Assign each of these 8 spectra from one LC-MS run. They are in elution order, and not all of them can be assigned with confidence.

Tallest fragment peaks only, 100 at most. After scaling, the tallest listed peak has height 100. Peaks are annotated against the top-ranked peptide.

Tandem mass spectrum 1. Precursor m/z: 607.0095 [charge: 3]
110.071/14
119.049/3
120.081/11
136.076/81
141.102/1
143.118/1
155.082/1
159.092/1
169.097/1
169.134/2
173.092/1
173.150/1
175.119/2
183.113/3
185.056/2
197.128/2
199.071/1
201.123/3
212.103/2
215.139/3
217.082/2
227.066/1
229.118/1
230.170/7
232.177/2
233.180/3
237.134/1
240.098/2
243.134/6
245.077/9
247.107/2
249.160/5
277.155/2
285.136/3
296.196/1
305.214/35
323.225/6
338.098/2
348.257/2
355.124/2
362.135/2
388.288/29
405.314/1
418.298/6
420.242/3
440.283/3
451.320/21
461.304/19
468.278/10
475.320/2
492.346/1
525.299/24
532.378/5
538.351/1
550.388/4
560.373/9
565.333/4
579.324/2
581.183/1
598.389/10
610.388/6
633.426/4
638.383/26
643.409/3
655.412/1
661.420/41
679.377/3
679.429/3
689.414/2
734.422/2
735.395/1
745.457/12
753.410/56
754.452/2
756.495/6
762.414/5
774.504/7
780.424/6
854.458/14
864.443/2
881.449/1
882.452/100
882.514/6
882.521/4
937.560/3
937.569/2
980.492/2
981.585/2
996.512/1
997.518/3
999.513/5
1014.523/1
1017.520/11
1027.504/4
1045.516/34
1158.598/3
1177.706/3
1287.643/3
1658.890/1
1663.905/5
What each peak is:
| m/z | ion |
|---|---|
| 136.076 | imm. Y |
| 201.123 | int(ID-CO) |
| 217.082 | int(DE-CO) |
| 227.066 | int(DE-H2O) |
| 229.118 | int(ID) |
| 245.077 | int(DE) |
| 249.160 | int(YL-CO) |
| 277.155 | int(YL) |
| 305.214 | whole tag |
| 440.283 | a1 |
| 451.320 | y1 |
| 468.278 | b1 |
| 525.299 | b2 |
| 532.378 | y2-H2O |
| 550.388 | y2 |
| 610.388 | a3 |
| 638.383 | b3 |
| 643.409 | y3-H2O |
| 661.420 | y3 |
| 735.395 | b4-H2O |
| 753.410 | b4 |
| 756.495 | y4-H2O |
| 774.504 | y4 |
| 854.458 | a5 |
| 864.443 | b5-H2O |
| 882.452 | b5 |
| 937.569 | y5 |
| 1017.520 | a6 |
| 1027.504 | b6-H2O |
| 1045.516 | b6 |
| 1158.598 | b7 |
Hits: {"(tmtpro)-YGIDEYLE(-h2o)VK(tmtpro)": "moderate, 80%"}

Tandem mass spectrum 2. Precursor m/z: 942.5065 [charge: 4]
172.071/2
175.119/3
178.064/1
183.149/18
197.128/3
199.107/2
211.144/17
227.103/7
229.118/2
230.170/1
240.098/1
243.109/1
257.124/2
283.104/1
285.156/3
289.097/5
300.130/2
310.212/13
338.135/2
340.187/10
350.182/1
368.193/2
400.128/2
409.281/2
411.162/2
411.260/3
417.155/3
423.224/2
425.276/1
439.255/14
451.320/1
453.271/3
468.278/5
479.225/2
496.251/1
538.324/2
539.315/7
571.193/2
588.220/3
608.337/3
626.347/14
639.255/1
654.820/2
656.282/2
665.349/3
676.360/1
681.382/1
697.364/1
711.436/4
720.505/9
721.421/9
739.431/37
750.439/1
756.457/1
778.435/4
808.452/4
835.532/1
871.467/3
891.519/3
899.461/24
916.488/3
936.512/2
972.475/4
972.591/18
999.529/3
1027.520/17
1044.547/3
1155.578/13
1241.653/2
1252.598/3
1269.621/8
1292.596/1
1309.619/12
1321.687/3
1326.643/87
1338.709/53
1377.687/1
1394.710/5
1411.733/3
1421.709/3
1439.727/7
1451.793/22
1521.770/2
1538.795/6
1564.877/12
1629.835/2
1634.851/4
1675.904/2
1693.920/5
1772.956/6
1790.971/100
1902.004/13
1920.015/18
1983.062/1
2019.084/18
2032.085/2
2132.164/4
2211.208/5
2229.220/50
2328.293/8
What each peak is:
| m/z | ion |
|---|---|
| 172.071 | int(NG) |
| 175.119 | y1 |
| 183.149 | int(PI-CO) |
| 197.128 | int(VP) |
| 199.107 | int(EP-CO) |
| 211.144 | int(PI) |
| 227.103 | int(EP) |
| 229.118 | int(VE) |
| 243.109 | int(QN) |
| 257.124 | int(QQ) |
| 285.156 | int(NGI) |
| 289.097 | int(C(cam)Q) |
| 300.130 | int(QNG) |
| 310.212 | int(IVP) |
| 340.187 | int(PEI) |
| 409.281 | int(VPIV) |
| 417.155 | int(C(cam)QQ) |
| 439.255 | int(PIVE) |
| 453.271 | int(PEIL) |
| 468.278 | b1 |
| 539.315 | b2 |
| 608.337 | b3-H2O |
| 626.347 | b3 |
| 665.349 | int(PIVEPE) |
| 711.436 | a4 |
| 720.505 | y3 |
| 721.421 | b4-H2O |
| 739.431 | b4 |
| 835.532 | y4 |
| 871.467 | a5 |
| 899.461 | b5 |
| 972.591 | y5 |
| 999.529 | a6 |
| 1027.520 | b6 |
| 1155.578 | b7 |
| 1241.653 | y8 |
| 1252.598 | b8-NH3 |
| 1269.621 | b8 |
| 1309.619 | b9-NH3 |
| 1321.687 | y9-NH3 |
| 1326.643 | b9 |
| 1338.709 | y9 |
| 1411.733 | a10 |
| 1421.709 | b10-H2O |
| 1439.727 | b10 |
| 1451.793 | y10 |
| 1521.770 | b11-NH3 |
| 1538.795 | b11 |
| 1564.877 | y11 |
| 1675.904 | y12-H2O |
| 1693.920 | y12 |
| 1772.956 | y13-H2O |
| 1790.971 | y13 |
| 1902.004 | y14-H2O |
| 1920.015 | y14 |
| 2019.084 | y15 |
| 2132.164 | y16 |
| 2211.208 | y17-H2O |
| 2229.220 | y17 |
| 2328.293 | y18 |
Hits: {"(tmtpro)-YASIC(cam)QQNGIVPIVEPEILPD(-h2o)GDHDLK(tmtpro)R": "low, 45%", "(tmtpro)-YASIC(cam)QQNGIVPIVEPEILPDGD(-h2o)HDLK(tmtpro)R": "low, 45%"}
These differ only in where the modification sits.

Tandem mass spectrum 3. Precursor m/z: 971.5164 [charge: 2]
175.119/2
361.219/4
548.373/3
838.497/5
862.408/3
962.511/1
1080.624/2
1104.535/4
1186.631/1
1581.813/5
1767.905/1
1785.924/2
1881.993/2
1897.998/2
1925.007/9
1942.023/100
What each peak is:
| m/z | ion |
|---|---|
| 175.119 | y1 |
| 361.219 | y3 |
| 838.497 | b5 |
| 862.408 | y8 |
| 962.511 | p-H2O++ |
| 1080.624 | b7 |
| 1104.535 | y10 |
| 1581.813 | b12 |
| 1767.905 | b14 |
| 1942.023 | p |
Hits: {"(tmtpro)-AILVDLEPGTMDSVR with a sodium ion in place of a proton (+21.982 Da); the site is not settled": "low, 40%"}

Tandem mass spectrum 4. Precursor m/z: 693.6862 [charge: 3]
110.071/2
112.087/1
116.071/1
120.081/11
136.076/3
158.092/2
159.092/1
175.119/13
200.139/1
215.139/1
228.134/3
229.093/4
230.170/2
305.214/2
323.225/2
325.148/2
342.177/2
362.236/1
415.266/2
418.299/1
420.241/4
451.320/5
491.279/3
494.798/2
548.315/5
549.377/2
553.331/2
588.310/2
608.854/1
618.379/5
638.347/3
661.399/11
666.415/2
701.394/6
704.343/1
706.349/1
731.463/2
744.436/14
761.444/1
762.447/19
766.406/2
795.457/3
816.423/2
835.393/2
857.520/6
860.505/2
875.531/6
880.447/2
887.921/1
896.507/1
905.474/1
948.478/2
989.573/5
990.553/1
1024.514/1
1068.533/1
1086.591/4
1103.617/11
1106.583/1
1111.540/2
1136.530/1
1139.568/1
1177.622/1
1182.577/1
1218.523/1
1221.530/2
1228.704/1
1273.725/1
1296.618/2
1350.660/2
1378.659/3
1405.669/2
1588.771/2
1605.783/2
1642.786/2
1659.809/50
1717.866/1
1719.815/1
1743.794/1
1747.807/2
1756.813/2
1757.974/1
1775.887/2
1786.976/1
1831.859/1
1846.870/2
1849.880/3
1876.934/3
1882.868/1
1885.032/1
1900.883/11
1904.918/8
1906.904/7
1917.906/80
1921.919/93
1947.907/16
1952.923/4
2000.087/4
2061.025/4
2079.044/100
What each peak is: nothing assigned
Hits: unknown

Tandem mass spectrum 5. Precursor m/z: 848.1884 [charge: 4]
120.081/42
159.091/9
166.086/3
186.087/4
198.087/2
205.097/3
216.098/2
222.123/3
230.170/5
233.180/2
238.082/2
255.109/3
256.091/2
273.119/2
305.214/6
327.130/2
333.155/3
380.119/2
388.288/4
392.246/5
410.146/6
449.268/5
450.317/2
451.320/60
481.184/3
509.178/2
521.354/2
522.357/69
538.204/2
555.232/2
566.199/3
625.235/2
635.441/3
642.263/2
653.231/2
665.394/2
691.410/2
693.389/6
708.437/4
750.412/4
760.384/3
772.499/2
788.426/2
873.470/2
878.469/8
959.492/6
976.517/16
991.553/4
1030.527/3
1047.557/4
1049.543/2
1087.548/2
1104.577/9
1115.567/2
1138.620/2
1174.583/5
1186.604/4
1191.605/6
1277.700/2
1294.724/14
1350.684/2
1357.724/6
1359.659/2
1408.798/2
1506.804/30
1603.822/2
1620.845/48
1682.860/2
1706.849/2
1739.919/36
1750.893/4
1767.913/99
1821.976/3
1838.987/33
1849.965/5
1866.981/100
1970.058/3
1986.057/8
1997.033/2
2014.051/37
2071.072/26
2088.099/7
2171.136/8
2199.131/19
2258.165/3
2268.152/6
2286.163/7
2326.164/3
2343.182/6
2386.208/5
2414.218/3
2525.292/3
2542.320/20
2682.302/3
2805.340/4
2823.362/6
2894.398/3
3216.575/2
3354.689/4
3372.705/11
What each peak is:
| m/z | ion |
|---|---|
| 120.081 | imm. F |
| 159.091 | imm. W |
| 186.087 | int(GQ) |
| 198.087 | int(QS-H2O) |
| 205.097 | int(FG) |
| 216.098 | int(QS) |
| 255.109 | int(GQS-H2O) |
| 273.119 | int(GQS) |
| 305.214 | whole tag |
| 327.130 | int(PDN) |
| 333.155 | int(FGQ) |
| 392.246 | b1 |
| 449.268 | b2 |
| 451.320 | y1 |
| 522.357 | y2 |
| 665.394 | a4 |
| 691.410 | y3-NH3 |
| 693.389 | b4 |
| 708.437 | y3 |
| 750.412 | b5 |
| 788.426 | y4-NH3 |
| 878.469 | b6 |
| 959.492 | y6-NH3 |
| 976.517 | y6 |
| 991.553 | b7 |
| 1030.527 | y7-NH3 |
| 1047.557 | y7 |
| 1087.548 | y8-NH3 |
| 1104.577 | y8 |
| 1138.620 | b8 |
| 1174.583 | y9-NH3 |
| 1191.605 | y9 |
| 1277.700 | b9-NH3 |
| 1294.724 | b9 |
| 1359.659 | y11-NH3 |
| 1506.804 | b11 |
| 1603.822 | b12-NH3 |
| 1620.845 | b12 |
| 1739.919 | a13 |
| 1750.893 | b13-NH3 |
| 1767.913 | b13 |
| 1838.987 | a14 |
| 1849.965 | b14-NH3 |
| 1866.981 | b14 |
| 1986.057 | a15 |
| 1997.033 | b15-NH3 |
| 2014.051 | b15 |
| 2071.072 | b16 |
| 2171.136 | a17 |
| 2199.131 | b17 |
| 2258.165 | a18 |
| 2268.152 | b18-H2O |
| 2286.163 | b18 |
| 2326.164 | b19-NH3 |
| 2343.182 | b19 |
| 2414.218 | b20 |
| 2682.302 | b23 |
Hits: {"(tmtpro)-SGPFGQIFRPDNFVFGQSGAGNN(-nh3)WAK(tmtpro)": "moderate, 70%"}

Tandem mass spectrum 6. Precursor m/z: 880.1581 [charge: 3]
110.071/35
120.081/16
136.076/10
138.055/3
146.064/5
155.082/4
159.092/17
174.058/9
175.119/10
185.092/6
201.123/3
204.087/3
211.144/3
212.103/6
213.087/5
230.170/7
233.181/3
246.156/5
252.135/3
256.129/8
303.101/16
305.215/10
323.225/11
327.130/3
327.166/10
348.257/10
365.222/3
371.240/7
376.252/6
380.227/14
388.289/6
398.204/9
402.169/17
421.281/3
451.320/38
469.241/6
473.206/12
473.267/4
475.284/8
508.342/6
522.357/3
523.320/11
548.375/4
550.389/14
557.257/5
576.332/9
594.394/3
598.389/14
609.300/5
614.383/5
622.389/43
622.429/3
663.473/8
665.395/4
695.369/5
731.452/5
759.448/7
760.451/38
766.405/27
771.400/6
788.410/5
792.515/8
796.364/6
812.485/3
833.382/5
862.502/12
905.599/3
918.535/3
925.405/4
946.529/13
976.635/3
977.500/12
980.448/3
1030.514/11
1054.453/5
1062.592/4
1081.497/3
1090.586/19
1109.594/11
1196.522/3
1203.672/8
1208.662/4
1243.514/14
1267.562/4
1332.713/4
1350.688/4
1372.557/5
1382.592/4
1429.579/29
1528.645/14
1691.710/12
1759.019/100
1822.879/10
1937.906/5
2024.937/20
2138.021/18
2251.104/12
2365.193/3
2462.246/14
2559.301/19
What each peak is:
| m/z | ion |
|---|---|
| 120.081 | imm. F |
| 305.215 | whole tag |
| 451.320 | y1 |
| 473.267 | b2-H2O |
| 550.389 | y2 |
| 663.473 | y3 |
| 695.369 | b4 |
| 766.405 | b5 |
| 792.515 | y4 |
| 905.599 | y5 |
| 976.635 | y6 |
| 977.500 | b7 |
| 1062.592 | a8 |
| 1090.586 | b8 |
| 1203.672 | b9 |
| 1332.713 | b10 |
Hits: {"(tmtpro)-EGGFAPNILENSEALELVK(tmtpro)": "very high, 99%"}
Mass error: +0.5 ppm
Cleavages seen: 12 of 18
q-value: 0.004
Protein match: Gamma-enolase (Eno2, P07323)
Residues: 210-228

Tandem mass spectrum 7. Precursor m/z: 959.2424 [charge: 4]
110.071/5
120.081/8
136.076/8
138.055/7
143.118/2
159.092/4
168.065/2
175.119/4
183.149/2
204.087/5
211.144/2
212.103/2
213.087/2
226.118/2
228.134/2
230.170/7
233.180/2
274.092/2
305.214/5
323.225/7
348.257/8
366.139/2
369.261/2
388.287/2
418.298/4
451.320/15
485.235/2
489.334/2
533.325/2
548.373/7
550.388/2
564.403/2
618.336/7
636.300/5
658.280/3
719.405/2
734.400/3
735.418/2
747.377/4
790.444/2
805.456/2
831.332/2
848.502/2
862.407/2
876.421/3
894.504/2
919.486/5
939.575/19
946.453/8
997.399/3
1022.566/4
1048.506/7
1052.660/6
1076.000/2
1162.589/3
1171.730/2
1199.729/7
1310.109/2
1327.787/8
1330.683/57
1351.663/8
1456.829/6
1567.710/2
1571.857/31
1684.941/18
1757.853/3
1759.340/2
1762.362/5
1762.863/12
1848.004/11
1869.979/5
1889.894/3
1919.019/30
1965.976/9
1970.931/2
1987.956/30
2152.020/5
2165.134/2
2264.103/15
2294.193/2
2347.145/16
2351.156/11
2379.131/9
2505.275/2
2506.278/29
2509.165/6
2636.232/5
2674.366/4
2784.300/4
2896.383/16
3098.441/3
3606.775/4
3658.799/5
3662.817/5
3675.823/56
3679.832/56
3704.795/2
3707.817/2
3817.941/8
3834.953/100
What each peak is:
| m/z | ion |
|---|---|
| 120.081 | imm. F |
| 136.076 | imm. Y |
| 159.092 | imm. W |
| 175.119 | y1 |
| 305.214 | whole tag |
| 369.261 | b1++ |
| 618.336 | y5 |
| 747.377 | y6 |
| 876.421 | y7 |
| 939.575 | b3 |
| 1048.506 | y9 |
| 1052.660 | b4 |
| 1171.730 | a5 |
| 1199.729 | b5 |
| 1327.787 | b6 |
| 1456.829 | b7 |
| 1571.857 | b8 |
| 1684.941 | b9 |
| 1848.004 | b10 |
| 1889.894 | y18 |
| 2505.275 | b17 |
Hits: {"(tmtpro)-K(tmtpro)SDLFQEDLYPPTAGPDPALTAEEWLSGR + a sodium ion in place of a proton (+21.982 Da) (site open)": "high, 90%"}
Protein match: Coronin-1A (Coro1a, Q91ZN1)
Residues: 355-383

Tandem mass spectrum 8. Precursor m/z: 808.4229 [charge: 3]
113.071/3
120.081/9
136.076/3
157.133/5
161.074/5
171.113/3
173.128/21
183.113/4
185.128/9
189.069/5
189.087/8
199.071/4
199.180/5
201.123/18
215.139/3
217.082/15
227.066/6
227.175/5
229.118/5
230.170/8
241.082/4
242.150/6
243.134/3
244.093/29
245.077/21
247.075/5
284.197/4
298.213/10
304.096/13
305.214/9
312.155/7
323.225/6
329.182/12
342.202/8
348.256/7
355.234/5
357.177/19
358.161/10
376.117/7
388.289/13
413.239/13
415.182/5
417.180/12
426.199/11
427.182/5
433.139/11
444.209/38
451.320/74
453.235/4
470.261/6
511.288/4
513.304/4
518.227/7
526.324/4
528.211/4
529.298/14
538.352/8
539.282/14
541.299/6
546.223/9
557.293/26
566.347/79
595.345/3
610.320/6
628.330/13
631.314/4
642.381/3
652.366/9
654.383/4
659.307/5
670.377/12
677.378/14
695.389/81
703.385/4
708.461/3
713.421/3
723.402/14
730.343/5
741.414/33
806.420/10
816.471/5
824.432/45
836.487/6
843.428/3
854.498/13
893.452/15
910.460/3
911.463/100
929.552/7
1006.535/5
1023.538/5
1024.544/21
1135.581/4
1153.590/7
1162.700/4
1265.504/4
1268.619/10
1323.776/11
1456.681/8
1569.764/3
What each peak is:
| m/z | ion |
|---|---|
| 157.133 | int(IA-CO) |
| 161.074 | int(GM-CO) |
| 171.113 | int(LG) |
| 173.128 | a2 |
| 183.113 | b2-H2O |
| 185.128 | int(IA) |
| 189.069 | int(GM) |
| 189.087 | int(SE-CO) |
| 199.071 | int(SE-H2O) |
| 199.180 | int(II-CO) |
| 201.123 | b2 |
| 215.139 | int(EL-CO) |
| 217.082 | int(SE) |
| 227.066 | int(DE-H2O) |
| 227.175 | int(II) |
| 229.118 | int(DI) |
| 242.150 | int(LQ) |
| 243.134 | int(EL) |
| 244.093 | int(QD) |
| 245.077 | int(DE) |
| 247.075 | int(MD) |
| 284.197 | int(ILG) |
| 298.213 | int(IIA) |
| 304.096 | int(GMD) |
| 305.214 | whole tag |
| 312.155 | b3-NH3 |
| 329.182 | b3 |
| 342.202 | int(DII) |
| 355.234 | int(AILG) |
| 357.177 | int(LQD) |
| 358.161 | int(DEL) |
| 376.117 | int(MDE) |
| 413.239 | int(DIIA) |
| 417.180 | int(LGMD) |
| 426.199 | b4-H2O |
| 427.182 | b4-NH3 |
| 433.139 | int(GMDE) |
| 444.209 | b4 |
| 451.320 | y1 |
| 470.261 | int(LQDI) |
| 529.298 | a5 |
| 539.282 | b5-H2O |
| 557.293 | b5 |
| 566.347 | y2 |
| 642.381 | a6 |
| 652.366 | b6-H2O |
| 670.377 | b6 |
| 677.378 | y3-H2O |
| 695.389 | y3 |
| 713.421 | a7 |
| 723.402 | b7-H2O |
| 741.414 | b7 |
| 806.420 | y4-H2O |
| 824.432 | y4 |
| 836.487 | b8-H2O |
| 854.498 | b8 |
| 893.452 | y5-H2O |
| 911.463 | y5 |
| 1006.535 | y6-H2O |
| 1024.544 | y6 |
| 1135.581 | y7-H2O |
| 1153.590 | y7 |
| 1268.619 | y8 |
| 1456.681 | y10 |
| 1569.764 | y11 |
Hits: {"SLQDIIAILGMDELSEEDK(tmtpro)": "very high, 99%"}
Mass error: -0.2 ppm
Cleavages seen: 16 of 18
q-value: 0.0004

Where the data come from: The sample comes from Rattus norvegicus. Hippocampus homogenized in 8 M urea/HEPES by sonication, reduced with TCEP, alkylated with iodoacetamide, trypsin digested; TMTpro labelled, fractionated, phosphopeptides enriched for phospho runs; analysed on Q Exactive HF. The sample: material: hippocampus; time: young adult (8 weeks old at start); tmt mix: ethanol gavage and water gavage rats; fraction: 23. Protease used: trypsin. Instrument | Q Exactive HF.